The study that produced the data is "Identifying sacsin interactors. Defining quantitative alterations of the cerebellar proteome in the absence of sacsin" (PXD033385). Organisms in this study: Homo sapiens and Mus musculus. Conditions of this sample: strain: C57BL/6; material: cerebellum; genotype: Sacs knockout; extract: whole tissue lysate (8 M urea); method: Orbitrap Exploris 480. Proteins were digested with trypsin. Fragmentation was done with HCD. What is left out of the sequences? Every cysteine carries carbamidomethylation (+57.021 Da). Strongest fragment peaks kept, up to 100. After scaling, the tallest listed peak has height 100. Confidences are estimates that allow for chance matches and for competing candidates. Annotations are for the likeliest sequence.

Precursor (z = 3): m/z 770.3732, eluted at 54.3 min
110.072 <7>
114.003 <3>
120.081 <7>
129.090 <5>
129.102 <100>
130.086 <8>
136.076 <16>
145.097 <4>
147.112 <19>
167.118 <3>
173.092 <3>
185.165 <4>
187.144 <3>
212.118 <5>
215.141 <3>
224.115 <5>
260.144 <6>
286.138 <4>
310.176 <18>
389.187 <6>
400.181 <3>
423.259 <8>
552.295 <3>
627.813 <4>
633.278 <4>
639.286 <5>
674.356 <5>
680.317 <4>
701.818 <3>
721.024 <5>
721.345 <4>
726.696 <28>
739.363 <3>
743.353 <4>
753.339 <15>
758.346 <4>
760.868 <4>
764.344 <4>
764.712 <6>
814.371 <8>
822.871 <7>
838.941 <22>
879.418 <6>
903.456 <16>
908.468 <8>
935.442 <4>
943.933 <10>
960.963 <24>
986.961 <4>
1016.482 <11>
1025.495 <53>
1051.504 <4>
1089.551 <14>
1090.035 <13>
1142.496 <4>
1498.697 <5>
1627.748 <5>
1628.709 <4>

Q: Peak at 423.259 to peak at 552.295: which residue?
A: The gap equals 129.036 and corresponds to glutamate (E), which has a residue mass of 129.043.

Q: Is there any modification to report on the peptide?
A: No, none to report.

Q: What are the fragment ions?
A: 147.112 is y1 +K, 310.176 is y2 +Y, 423.259 is y3 +L, 552.295 is y4 +E, 908.468 is y7 +NEL, 838.941 is y13++, 903.456 is y14++ +E, 960.963 is y15++ +D, 1025.495 is y16++ +E, 1089.551 is y17++ +K, 726.696 is y17+++, 260.144 is b2 +MK, 389.187 is b3 +E, 758.346 is b12++, 822.871 is b13++ +E, 879.418 is b14++ +L, 943.933 is b15++ +E, 129.102 is y1-H2O, 130.086 is y1-NH3, 1016.482 is y16-H2O++, 814.371 is b13-NH3++, 764.712 is precursor-NH3+++, 187.144 is IT-CO internal, 215.141 is IT internal, 136.076 is immonium Y

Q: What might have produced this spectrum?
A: MKEDEPWRITDNELELYK (confidence 99%)